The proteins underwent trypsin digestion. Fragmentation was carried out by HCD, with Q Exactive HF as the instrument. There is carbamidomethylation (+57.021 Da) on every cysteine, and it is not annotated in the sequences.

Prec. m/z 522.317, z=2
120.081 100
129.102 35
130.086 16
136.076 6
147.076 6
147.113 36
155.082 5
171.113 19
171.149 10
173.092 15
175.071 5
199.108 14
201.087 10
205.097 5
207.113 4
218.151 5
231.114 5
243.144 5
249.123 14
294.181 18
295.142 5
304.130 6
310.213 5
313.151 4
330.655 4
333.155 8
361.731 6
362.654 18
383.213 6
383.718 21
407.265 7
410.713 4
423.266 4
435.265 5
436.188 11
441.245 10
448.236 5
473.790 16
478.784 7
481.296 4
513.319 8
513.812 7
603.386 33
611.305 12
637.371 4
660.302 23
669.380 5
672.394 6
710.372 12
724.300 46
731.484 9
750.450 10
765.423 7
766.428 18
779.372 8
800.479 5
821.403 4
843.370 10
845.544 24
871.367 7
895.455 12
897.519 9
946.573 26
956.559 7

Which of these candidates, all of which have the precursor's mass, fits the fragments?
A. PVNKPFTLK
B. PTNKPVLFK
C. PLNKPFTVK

B.

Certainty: 0.99
Fragment ions:
ion	m/z
imm. F	120.081
y1-H2O	129.102
y1-NH3	130.086
y1	147.113
a2	171.113
b2	199.108
int. NK	243.144
y2	294.181
b3-H2O	295.142
int. PVL	310.213
b3	313.151
y3	407.265
y7++	423.266
b4	441.245
y8++	473.790
y5	603.386
b6	637.371
y6	731.484
b7	750.450
b8	897.519
y8	946.573